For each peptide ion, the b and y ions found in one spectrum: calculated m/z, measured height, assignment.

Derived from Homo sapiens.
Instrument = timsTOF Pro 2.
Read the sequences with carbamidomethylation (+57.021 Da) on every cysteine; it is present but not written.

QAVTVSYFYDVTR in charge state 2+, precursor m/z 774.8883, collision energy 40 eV
299.17(73) [b3]
400.22(46) [b4]
490.26(69) [y4]
499.29(53) [b5]
586.32(6) [b6]
653.33(56) [y5]
800.39(75) [y6]
963.46(36) [y7]
1050.49(100) [y8]
1059.51(32) [b9]
1149.56(17) [y9]
1250.61(47) [y10]
1273.61(55) [b11]
1349.67(47) [y11]
1420.71(8) [y12]

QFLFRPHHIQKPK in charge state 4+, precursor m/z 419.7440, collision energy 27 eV
244.17(100) [y2]
372.26(55) [y3]
375.73(60) [y6^2]
444.26(59) [y7^2]
492.79(57) [y8^2]
500.32(43) [y4]
532.28(46) [b8^2]
613.40(51) [y5]
644.38(61) [y10^2]
700.92(45) [y11^2]
750.46(47) [y6]
789.44(70) [b6]
926.50(42) [b7]
984.57(33) [y8]

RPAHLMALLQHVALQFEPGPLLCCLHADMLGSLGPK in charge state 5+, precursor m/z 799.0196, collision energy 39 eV
325.20(25) [b3]
353.69(29) [b6^2]
414.27(21) [y4]
445.76(29) [b8^2]
502.30(36) [b9^2]
558.32(7) [y6]
566.33(33) [b10^2]
634.86(27) [b11^2]
671.41(12) [y7]
684.39(47) [b12^2]
699.85(29) [y13^2]
706.38(12) [b6]
719.91(31) [b13^2]
776.45(30) [b14^2]
777.42(12) [b7]
779.86(18) [y14^2]
802.45(12) [y8]
836.40(28) [y15^2]
840.48(100) [b15^2]
890.50(14) [b8]
892.95(27) [y16^2]
914.01(41) [b16^2]
917.48(16) [y9]
941.47(63) [y17^2]
969.98(34) [y18^2]
978.54(23) [b17^2]
988.51(22) [y10]
1018.51(83) [y19^2]
1055.57(41) [b19^2]
1083.03(9) [y20^2]
1125.57(10) [y11]
1131.65(25) [b10]
1156.57(6) [y21^2]
1268.70(28) [b11]
1367.77(11) [b12]
1494.75(12) [y27^2]

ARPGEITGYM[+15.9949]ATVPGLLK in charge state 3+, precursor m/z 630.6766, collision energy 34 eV
228.15(22) [b2]
260.20(41) [y2]
313.72(2) [y6^2]
363.20(24) [b7^2]
382.22(21) [b4]
391.71(24) [b8^2]
430.30(19) [y4]
473.24(55) [b9^2]
473.28(13) [y9^2]
511.26(39) [b5]
527.36(100) [y5]
546.76(15) [b10^2]
554.81(30) [y10^2]
582.28(34) [b11^2]
583.32(21) [y11^2]
624.35(32) [b6]
626.42(31) [y6]
632.80(23) [b12^2]
633.84(18) [y12^2]
682.34(20) [b13^2]
690.38(18) [y13^2]
725.39(33) [b7]
727.47(44) [y7]
782.42(97) [b8]
783.42(72) [y15^2]
798.51(23) [y8]
831.94(18) [y16^2]
945.48(62) [b9]
945.54(27) [y9]
1092.51(14) [b10]
1108.61(9) [y10]
1163.55(14) [b11]
1165.63(17) [y11]
1264.60(2) [b12]
1363.67(11) [b13]

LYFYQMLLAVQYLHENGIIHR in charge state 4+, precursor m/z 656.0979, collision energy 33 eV
312.18(100) [y2]
424.22(23) [b3]
488.26(23) [y8^2]
595.37(16) [y5]
690.36(30) [y11^2]
709.41(28) [y6]
715.34(19) [b5]
739.90(38) [y12^2]
775.42(23) [y13^2]
831.96(38) [y14^2]
838.45(25) [y7]
846.39(26) [b6]
954.02(26) [y16^2]
959.47(35) [b7]
975.51(19) [y8]
1018.05(28) [y17^2]
1254.65(3) [y20^2]

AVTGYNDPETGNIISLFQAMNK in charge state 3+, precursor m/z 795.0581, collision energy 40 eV
261.16(37) [y2]
329.18(91) [b4]
392.20(67) [y3]
463.23(50) [y4]
469.74(58) [y8^2]
492.25(32) [b5]
526.28(100) [y9^2]
591.29(52) [y5]
721.32(32) [b7]
738.36(58) [y6]
818.37(38) [b8]
851.44(7) [y7]
938.48(69) [y8]
947.41(48) [b9]
1048.46(44) [b10]
1051.56(33) [y9]
1056.51(30) [y19^2]
1105.48(26) [b11]
1219.52(41) [b12]
1332.61(13) [b13]
1335.71(11) [y12]
1445.69(25) [b14]

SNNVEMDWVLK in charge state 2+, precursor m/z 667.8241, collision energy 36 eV
260.20(8) [y2]
316.13(8) [b3]
359.27(10) [y3]
415.19(26) [b4]
544.24(7) [b5]
545.34(23) [y4]
660.37(9) [y5]
675.28(9) [b6]
790.30(6) [b7]
791.41(24) [y6]
920.45(100) [y7]
1019.52(20) [y8]
1133.57(5) [y9]
1247.61(7) [y10]

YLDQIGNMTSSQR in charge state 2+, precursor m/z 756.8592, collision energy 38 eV
277.15(19) [b2]
303.18(16) [y2]
390.21(16) [y3]
392.18(27) [b3]
477.24(29) [y4]
520.24(25) [b4]
578.29(34) [y5]
633.32(16) [b5]
709.33(13) [y6]
804.39(5) [b7]
823.37(17) [y7]
880.39(100) [y8]
935.43(11) [b8]
993.48(30) [y9]
1121.54(33) [y10]
1123.51(13) [b10]
1236.56(21) [y11]
1338.60(14) [b12]

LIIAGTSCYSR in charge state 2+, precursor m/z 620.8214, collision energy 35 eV
227.18(17) [b2]
340.26(17) [b3]
411.30(33) [b4]
425.21(11) [y3]
585.24(44) [y4]
672.28(37) [y5]
773.32(23) [y6]
816.43(18) [b8]
830.35(100) [y7]
901.38(81) [y8]
1014.47(43) [y9]
1127.55(15) [y10]

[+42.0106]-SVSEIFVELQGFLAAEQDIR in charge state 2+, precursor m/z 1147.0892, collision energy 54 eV
229.12(8) [b2]
445.19(51) [b4]
705.35(46) [b6]
731.37(23) [y6]
802.41(71) [y7]
933.46(42) [b8]
1119.58(100) [y10]
1360.72(49) [y12]